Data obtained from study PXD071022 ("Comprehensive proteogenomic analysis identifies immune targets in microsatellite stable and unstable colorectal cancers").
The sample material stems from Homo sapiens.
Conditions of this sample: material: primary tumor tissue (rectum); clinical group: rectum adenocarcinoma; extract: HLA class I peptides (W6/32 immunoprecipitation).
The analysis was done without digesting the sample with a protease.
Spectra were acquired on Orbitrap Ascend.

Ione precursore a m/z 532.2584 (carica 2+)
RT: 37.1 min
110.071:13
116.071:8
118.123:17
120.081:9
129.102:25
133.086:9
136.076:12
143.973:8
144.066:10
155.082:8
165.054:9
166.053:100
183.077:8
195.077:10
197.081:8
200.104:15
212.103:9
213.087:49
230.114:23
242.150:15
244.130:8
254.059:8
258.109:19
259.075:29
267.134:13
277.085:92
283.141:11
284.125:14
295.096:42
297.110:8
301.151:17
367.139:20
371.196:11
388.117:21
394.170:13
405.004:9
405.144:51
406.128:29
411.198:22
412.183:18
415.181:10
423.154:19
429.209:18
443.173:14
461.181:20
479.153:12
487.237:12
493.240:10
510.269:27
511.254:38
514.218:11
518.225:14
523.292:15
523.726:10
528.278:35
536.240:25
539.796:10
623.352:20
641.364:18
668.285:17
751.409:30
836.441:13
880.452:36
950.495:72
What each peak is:
- 166.053: y_1+
- 183.077: b_2-NH3+
- 200.104: b_2+
- 212.103: TQ-H2O internal
- 230.114: TQ internal
- 242.150: LQ internal
- 258.109: QE internal
- 277.085: y_2-H2O+
- 283.141: b_3-H2O+
- 284.125: b_3-NH3+
- 295.096: y_2+
- 301.151: b_3+
- 405.144: y_3-H2O+
- 406.128: y_3-NH3+
- 411.198: b_4-H2O+
- 412.183: b_4-NH3+
- 423.154: y_3+
- 429.209: b_4+
- 510.269: b_5-H2O+
- 511.254: b_5-NH3+
- 518.225: y_4-H2O+
- 528.278: b_5+
- 536.240: y_4+
- 623.352: b_6-H2O+
- 641.364: b_6+
- 751.409: b_7-H2O+
- 880.452: b_8-H2O+
Peptide matches:
1. QATQVLQEM[+15.9949] - very strong
Mods: oxidation on M9; Calculated mass: 1062.5016 Da; Intensity explained: 58%; Bond coverage: 7 of 8; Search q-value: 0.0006; Protein: Pleckstrin homology domain-containing family O member 2 (PLEKHO2, Q8TD55); Protein's organism: Homo sapiens; Measured neutral mass: 1062.502 Da; Order not fixed by the main ion series: Q1-A2